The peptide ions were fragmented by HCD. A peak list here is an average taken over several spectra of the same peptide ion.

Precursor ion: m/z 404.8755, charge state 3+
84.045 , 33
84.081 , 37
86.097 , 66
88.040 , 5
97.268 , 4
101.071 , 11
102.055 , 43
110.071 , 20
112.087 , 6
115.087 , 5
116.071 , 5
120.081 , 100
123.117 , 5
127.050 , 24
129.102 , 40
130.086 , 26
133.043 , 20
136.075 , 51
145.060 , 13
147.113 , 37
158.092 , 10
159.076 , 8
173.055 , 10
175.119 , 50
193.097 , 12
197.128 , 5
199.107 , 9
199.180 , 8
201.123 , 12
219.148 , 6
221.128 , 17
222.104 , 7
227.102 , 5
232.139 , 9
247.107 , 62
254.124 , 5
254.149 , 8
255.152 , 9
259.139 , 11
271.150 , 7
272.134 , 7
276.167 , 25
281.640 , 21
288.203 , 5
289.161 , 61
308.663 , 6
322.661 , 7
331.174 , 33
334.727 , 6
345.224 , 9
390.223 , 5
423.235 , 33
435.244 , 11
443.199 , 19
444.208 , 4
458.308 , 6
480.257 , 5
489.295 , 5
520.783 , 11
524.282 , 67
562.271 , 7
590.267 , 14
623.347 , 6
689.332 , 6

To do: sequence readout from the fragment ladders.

The precursor appears at m/z 404.8755 with charge 3+; its neutral mass is 1211.605 Da.

y series, read from the C-terminus, beginning at water plus a proton (19.018):
y1 175.119: +156.101 = R
y2 276.167: +101.048 = T
y3 423.235: +147.068 = F
y4 524.282: +101.047 = T
y5 623.347: +99.065 = V
MH+ exceeds the last y ion by 589.26, corresponding to a gap, not read here

The b series goes from the N-terminus, and its starting value is a proton (1.007):
b2 173.055: +172.048 = a gap consistent with D + G
b4 443.199: +270.144 = a gap consistent with N + R
b5 590.267: +147.068 = F
b6 689.332: +99.065 = V

These singly charged ions give only part of the sequence: <gap 172.048><gap 270.144>FVTFTR.

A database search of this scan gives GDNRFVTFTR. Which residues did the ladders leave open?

- GD: calculated 172.048, observed 172.048
- NR: calculated 270.144, observed 270.144
Its calculated mass is 1211.605 Da, and the precursor gives 1211.605.

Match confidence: 0.99
Explained peaks: 175.119 = y1, 276.167 = y2, 423.235 = y3, 524.282 = y4, 623.347 = y5, 520.783 = y8++, 173.055 = b2, 443.199 = b4, 222.104 = b4++, 590.267 = b5, 689.332 = b6, 158.092 = y1-NH3, 259.139 = y2-NH3, 145.060 = a2, 562.271 = a5, 88.040 = imm(D), 112.087 = imm(R-NH3), 120.081 = imm(F), 444.208 = b4 isotope